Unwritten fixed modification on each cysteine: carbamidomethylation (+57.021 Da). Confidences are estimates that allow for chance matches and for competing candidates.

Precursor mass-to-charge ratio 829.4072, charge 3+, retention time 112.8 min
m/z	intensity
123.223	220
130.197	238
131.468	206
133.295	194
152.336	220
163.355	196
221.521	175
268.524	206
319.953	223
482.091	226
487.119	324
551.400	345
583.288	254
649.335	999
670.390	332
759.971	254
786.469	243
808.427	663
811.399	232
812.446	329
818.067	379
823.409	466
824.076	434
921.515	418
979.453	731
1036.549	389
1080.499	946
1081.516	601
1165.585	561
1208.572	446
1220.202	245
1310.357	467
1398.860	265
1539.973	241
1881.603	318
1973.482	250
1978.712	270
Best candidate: LHSELK(+100.02)LDELQTDNTPDYVR
Estimated probability: 90%
Other contenders: nothing close
Calculated monoisotopic mass: 2485.1973 Da; Mass error: +1.0 ppm; Explained intensity: 43%; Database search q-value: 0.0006; Measured neutral mass: 2485.200 Da
Annotation:
ion	m/z
y5	649.335
y9	1080.499
y8	979.453
b6	808.427
b9	1165.585
precursor-18(3+)	823.409
y10	1208.572
b7	921.515
b8	1036.549
b9(2+)	583.288

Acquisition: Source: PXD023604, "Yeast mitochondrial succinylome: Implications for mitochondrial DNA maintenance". The material is from Saccharomyces cerevisiae. The study maps lysine succinylation of proteins in purified mitochondria of Saccharomyces cerevisiae. Mitoplasts from wild type and an LSC1 deletion strain (succinyl-CoA ligase subunit) were analysed in biological triplicates, with anti-succinyllysine enrichment and a protein background aliquot. The digestion used trypsin. These are HCD spectra acquired on LTQ Orbitrap Elite.